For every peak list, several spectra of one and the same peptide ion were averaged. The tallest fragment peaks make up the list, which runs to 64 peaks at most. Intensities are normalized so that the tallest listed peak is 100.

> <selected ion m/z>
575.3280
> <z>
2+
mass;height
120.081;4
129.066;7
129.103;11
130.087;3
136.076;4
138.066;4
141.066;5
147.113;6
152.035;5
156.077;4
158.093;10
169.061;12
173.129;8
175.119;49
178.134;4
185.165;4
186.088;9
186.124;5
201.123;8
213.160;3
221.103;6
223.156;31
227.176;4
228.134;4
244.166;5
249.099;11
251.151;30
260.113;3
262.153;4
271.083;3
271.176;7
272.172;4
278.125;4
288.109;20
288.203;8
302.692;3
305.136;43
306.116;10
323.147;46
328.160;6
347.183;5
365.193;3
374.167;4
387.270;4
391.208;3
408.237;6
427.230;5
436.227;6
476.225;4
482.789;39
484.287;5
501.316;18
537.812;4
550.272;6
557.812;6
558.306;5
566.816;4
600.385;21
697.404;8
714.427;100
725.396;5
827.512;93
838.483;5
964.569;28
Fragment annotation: 175.119 (y1 +R); 288.203 (y2 +L); 387.270 (y3 +V); 501.316 (y4 +N); 600.385 (y5 +V); 714.427 (y6 +N); 827.512 (y7 +L); 964.569 (y8 +H); 482.789 (y8++); 186.088 (b2 +GQ); 323.147 (b3 +H); 436.227 (b4 +L); 550.272 (b5 +N); 271.176 (y2-NH3); 484.287 (y4-NH3); 697.404 (y6-NH3); 169.061 (b2-NH3); 305.136 (b3-H2O); 306.116 (b3-NH3); 158.093 (a2); 408.237 (a4); 566.816 (precursor-NH3++); 185.165 (internal-VL-CO); 213.160 (internal-VL); 223.156 (internal-HL-CO); 228.134 (internal-LN); 251.151 (internal-HL); 328.160 (internal-NVN); 365.193 (internal-HLN); 427.230 (internal-NVNV)
Rank 1: GQHLNVNVLR
Probability: 0.99
Intensity explained: 77%
Cleavages seen: 8 of 9
Order not shown by the fragments: G1-Q2

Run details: The origin of the sample is Escherichia coli. Precursors were fragmented using HCD.